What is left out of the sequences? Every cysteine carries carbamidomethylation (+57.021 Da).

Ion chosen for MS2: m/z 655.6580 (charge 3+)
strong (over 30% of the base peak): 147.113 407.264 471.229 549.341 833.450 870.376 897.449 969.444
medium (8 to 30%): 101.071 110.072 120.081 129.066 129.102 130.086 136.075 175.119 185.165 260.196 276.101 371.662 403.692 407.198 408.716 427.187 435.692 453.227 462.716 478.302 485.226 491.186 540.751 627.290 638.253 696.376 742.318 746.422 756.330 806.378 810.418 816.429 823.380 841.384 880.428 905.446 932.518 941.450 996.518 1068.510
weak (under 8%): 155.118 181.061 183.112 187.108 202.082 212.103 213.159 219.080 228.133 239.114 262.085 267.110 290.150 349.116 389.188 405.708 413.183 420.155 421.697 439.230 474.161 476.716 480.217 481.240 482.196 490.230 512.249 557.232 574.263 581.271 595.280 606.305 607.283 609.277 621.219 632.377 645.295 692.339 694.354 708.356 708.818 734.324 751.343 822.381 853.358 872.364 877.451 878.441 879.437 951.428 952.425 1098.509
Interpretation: GAM[+15.9949]LTHENVVSNM[+15.9949]AAFLK, 99%
Elemental formula: C84H137N23O27S2; Bonds covered: 16 of 17; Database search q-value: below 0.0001; Species: Mus musculus; Observed mass: 1963.952 Da; Order not shown by the fragments: G1-A2
Annotation: 897.449 y8+, 969.444 b9+, 870.376 b8+, 833.450 y8-CH4SO+, 147.113 y1+, 407.264 y3+, 549.341 y5+, 129.102 y1-H2O+, 101.071 a2+, 996.518 y9+, 260.196 y2+, 478.302 y4+, 810.418 y7+, 905.446 b9-CH4SO+, 435.692 b8++, 932.518 y9-CH4SO+, 276.101 b3+, 130.086 y1-NH3+, 129.066 b2+, 485.226 b9++, 120.081 Imm-F, 696.376 y6+, 806.378 b8-CH4SO+, 110.072 Imm-H, 746.422 y7-CH4SO+, 941.450 a9+, 756.330 b7+, 1068.510 b10+, 880.428 y8-NH3+, 627.290 b6+, 239.114 internal-TH, 632.377 y6-CH4SO+, 952.425 b9-NH3+, 482.196 internal-THEN, 290.150 internal-AAF, 476.716 b9-NH3++, 187.108 internal-VS, 951.428 b9-H2O+, 219.080 internal-AM[+15.9949], 879.437 y8-H2O+, 202.082 internal-SN, 349.116 internal-SNM[+15.9949], 420.155 internal-SNM[+15.9949]A, 262.085 internal-NM[+15.9949], 692.339 b7-CH4SO+, 480.217 internal-HENV, 267.110 internal-HE, 405.708 y7++, 490.230 b5+, 481.240 internal-LTHE, 212.103 b3-CH4SO+, 708.818 b13++, 389.188 b4+, 609.277 b6-H2O+

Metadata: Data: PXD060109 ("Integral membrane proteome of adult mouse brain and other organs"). Species of origin: Mus musculus. Experimental condition: genotype: wild type; material: intestine; extract: integral membrane fraction (carbonate-extracted); time: adult. Protease used: trypsin.